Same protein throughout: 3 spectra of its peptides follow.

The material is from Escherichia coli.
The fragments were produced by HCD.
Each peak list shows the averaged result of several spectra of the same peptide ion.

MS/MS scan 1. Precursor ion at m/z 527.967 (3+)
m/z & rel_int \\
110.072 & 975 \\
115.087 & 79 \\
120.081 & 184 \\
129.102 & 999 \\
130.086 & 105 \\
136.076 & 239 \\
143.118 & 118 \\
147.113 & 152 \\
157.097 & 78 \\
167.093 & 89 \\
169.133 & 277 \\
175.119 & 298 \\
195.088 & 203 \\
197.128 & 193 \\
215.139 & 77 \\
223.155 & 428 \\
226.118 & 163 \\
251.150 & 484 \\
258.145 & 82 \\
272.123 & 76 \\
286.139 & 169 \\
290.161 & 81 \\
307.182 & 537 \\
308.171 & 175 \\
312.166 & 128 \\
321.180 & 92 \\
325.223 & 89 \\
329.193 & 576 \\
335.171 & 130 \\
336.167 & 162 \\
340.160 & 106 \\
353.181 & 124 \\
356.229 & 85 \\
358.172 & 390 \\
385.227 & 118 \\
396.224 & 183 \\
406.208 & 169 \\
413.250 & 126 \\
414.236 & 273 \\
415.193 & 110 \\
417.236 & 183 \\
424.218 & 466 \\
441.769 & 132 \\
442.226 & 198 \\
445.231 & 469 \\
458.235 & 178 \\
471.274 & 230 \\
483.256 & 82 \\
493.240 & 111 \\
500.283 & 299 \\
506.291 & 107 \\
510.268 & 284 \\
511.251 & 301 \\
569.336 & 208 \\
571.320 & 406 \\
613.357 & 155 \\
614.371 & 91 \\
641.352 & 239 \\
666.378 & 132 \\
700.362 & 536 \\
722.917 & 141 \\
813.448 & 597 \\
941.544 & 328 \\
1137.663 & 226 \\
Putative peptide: HLGHPVKLEIEPGR (prob. 99%)
Peak labels: 110.07: H immonium, 167.09: int GH-CO, 169.13: int PV-CO, 175.12: y1, 195.09: int GH, 197.13: int PV, 223.16: a2, 251.15: b2, 290.16: b3-H2O, 308.17: b3, 312.17: y3-NH3, 321.18: b6++, 325.22: int PVK, 329.19: y3, 385.23: b7++, 417.24: a4, 441.77: b8++, 445.23: b4, 458.24: y4, 471.27: y8++, 506.29: b9++, 569.34: y10++, 571.32: y5, 613.36: a6, 614.37: a6 M+1, 641.35: b6, 666.38: y12++, 700.36: y6, 722.92: y13++, 813.45: y7, 941.54: y8, 1137.66: y10

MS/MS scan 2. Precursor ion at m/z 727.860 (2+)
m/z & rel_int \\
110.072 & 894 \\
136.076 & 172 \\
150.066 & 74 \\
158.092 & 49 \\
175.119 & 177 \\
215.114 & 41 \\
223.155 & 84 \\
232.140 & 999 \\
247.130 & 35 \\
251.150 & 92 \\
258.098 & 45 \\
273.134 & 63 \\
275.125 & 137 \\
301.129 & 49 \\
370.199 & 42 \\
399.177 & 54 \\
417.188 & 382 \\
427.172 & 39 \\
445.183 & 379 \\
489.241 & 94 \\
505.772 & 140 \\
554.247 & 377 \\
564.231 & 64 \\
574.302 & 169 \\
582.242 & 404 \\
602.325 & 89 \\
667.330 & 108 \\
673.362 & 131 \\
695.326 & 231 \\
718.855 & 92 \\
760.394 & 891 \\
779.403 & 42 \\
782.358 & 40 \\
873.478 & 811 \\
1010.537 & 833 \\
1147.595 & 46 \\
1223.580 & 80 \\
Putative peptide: GSYHHISALAADGR (prob. 99%)
Peak labels: 110.07: H immonium, 136.08: Y immonium, 158.09: y1-NH3, 175.12: y1, 215.11: y2-NH3, 223.16: int HI-CO, 232.14: y2, 247.13: int HH-CO, 251.15: int HI, 273.13: int YH-CO, 275.13: int HH, 301.13: int YH, 417.19: a4, 427.17: b4-H2O, 445.18: b4, 489.24: y5, 505.77: y10++, 554.25: a5, 564.23: b5-H2O, 574.30: y11++, 582.24: b5, 602.33: y6, 667.33: a6, 673.36: y7, 695.33: b6, 718.86: precursor-H2O++, 760.39: y8, 782.36: b7, 873.48: y9, 1010.54: y10, 1147.60: y11, 1223.58: b12

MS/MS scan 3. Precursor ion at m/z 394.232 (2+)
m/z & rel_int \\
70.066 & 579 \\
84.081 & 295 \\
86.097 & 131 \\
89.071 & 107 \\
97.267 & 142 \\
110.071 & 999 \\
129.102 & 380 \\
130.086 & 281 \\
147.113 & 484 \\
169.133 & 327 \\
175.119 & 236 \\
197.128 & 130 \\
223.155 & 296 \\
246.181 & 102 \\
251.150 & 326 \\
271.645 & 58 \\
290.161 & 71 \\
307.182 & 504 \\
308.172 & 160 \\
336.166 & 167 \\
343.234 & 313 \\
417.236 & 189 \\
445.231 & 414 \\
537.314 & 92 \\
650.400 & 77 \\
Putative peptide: HLGHPVK (prob. 99%)
Peak labels: 70.07: P immonium, 84.08: K-NH3 immonium, 86.10: L/I immonium, 110.07: H immonium, 129.10: y1-H2O, 130.09: y1-NH3, 147.11: y1, 169.13: int PV-CO, 197.13: int PV, 223.16: a2, 246.18: y2, 251.15: b2, 271.65: b5++, 290.16: b3-H2O, 308.17: b3, 343.23: y3, 417.24: a4, 445.23: b4, 537.31: y5, 650.40: y6

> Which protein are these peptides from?
Diaminopimelate decarboxylase (lysA, P00861).

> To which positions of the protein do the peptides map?
HLGHPVK (258-264), HLGHPVKLEIEPGR (258-271), GSYHHISALAADGR (312-325).

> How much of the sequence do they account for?
They cover 7% of the protein, 28 of its 420 residues.